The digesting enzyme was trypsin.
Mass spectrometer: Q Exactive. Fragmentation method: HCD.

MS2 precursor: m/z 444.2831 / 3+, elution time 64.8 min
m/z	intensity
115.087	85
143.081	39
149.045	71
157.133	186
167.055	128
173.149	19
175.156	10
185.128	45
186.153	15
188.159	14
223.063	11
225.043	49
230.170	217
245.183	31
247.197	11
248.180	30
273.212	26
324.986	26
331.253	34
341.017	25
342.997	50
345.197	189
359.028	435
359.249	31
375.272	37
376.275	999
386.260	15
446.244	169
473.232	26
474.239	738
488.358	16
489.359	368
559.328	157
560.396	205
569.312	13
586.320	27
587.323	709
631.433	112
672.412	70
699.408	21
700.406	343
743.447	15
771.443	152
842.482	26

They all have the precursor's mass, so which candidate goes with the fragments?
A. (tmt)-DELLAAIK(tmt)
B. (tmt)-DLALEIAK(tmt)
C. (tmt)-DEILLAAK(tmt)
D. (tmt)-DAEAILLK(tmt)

(tmt)-DELLAAIK(tmt), candidate A.

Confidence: firm
Explained peaks: {"115.087": "int(AA-CO)", "143.081": "int(AA)", "157.133": "int(LA-CO)", "185.128": "int(LA)", "230.170": "intact tag", "245.183": "y2(2+)", "345.197": "b1", "359.249": "y1-NH3", "376.275": "y1", "446.244": "a2", "474.239": "b2", "489.359": "y2", "559.328": "a3", "560.396": "y3", "569.312": "b3-H2O", "587.323": "b3", "631.433": "y4", "672.412": "a4", "700.406": "b4", "743.447": "a5", "771.443": "b5", "842.482": "b6"}